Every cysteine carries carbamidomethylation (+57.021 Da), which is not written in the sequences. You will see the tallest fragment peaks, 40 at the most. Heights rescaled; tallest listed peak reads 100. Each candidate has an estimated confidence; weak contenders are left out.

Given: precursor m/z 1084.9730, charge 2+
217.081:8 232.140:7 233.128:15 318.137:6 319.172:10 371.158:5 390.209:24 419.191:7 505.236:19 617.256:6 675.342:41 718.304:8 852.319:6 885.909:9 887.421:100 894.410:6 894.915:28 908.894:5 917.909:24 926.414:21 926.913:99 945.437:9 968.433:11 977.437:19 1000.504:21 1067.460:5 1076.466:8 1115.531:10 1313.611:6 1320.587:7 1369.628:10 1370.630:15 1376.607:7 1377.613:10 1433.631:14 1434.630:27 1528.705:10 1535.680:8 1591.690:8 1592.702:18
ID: TDTPYGTGGGM[+15.9949]DLPN[+0.9840]GLDASGR
Assignment confidence: secure
Other possibilities: n/a
Calculated monoisotopic mass: 2167.9328 Da
Matched intensity: 53%
Bonds covered: 13 of 21
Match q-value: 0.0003
Taxon: Pisum sativum
Stretches of unproven order: T1-D2, P4-Y5, G6-T7, G9-M11, P14-N15, G16-L17, G21-R22
Peaks accounted for:
m/z 217.08: b2
m/z 232.14: y2
m/z 319.17: y3
m/z 390.21: y4
m/z 419.19: internal TPYG
m/z 505.24: y5
m/z 617.26: b6-18
m/z 675.34: y7
m/z 718.30: b7-18
m/z 887.42: y9
m/z 894.41: y19-64^2
m/z 926.41: y19^2
m/z 1000.50: y10
m/z 1076.47: prec-17^2
m/z 1115.53: y11
m/z 1369.63: y15-64
m/z 1370.63: y15-64 iso1
m/z 1376.61: y14
m/z 1377.61: y14 iso1
m/z 1433.63: y15
m/z 1591.69: y17

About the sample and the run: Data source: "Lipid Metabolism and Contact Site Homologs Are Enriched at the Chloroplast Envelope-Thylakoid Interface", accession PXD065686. Species of origin: Lathyrus oleraceus. Recorded for this sample: material: chloroplast membrane fraction; extract: sucrose gradient membrane fraction, in-gel tryptic digest. Proteolysis was carried out with trypsin. Acquired on Orbitrap Eclipse.